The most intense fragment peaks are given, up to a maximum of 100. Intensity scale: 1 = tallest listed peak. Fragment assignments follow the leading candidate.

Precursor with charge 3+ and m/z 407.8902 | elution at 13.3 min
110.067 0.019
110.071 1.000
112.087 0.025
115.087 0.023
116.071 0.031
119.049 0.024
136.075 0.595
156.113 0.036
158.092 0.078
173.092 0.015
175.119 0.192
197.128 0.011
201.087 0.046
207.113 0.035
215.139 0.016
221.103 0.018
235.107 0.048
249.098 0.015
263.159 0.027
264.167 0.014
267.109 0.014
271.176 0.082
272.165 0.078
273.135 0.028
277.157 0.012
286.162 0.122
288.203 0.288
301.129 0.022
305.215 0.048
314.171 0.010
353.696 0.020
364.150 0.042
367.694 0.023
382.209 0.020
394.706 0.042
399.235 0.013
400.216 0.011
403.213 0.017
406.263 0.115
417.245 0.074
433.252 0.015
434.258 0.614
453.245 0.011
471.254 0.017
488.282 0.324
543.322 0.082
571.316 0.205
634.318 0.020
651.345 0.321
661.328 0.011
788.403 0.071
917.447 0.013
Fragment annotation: y1 +R (175.12), y2 +L (288.20), y3 +E (417.25), y4 +A (488.28), y5 +Y (651.35), y6 +H (788.40), y6^2 (394.71), b1 +[+304.2071]-E (434.26), b2 +H (571.32), b2^2 (286.16), b3^2 +Y (367.69), b4^2 +A (403.21), y1-17 (158.09), y2-17 (271.18), y3-18 (399.24), y3-17 (400.22), y4-17 (471.25), y5-17 (634.32), b2-18^2 (277.16), a1 (406.26), a2 (543.32), int(AE-28) (173.09), int(AE) (201.09), int(YA-28) (207.11), int(YA) (235.11), int(HY-28) (273.14), int(HY) (301.13), int(AEL) (314.17), int(YAE) (364.15), H immonium (110.07), R-17 immonium (112.09), Y immonium (136.08), whole tag (305.22)
Peptide: [+304.2071]-EHYAELR
Confidence in the match: 99%
Mods: a TMTpro tag on the N-terminus
Elemental formula: C48[13C]7H85N13[15N]2O16
Intensity explained: 92%
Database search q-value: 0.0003
Protein match: Nucleoside diphosphate kinase 3 (NME3, Q13232)
Neutral mass: 1220.649 Da
Order not fixed by the main ion series: none

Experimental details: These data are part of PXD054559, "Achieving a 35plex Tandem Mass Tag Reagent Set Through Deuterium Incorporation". The sample was obtained from Homo sapiens. Experimental condition: material: cells. Enzyme: trypsin. The spectra were recorded with HCD fragmentation.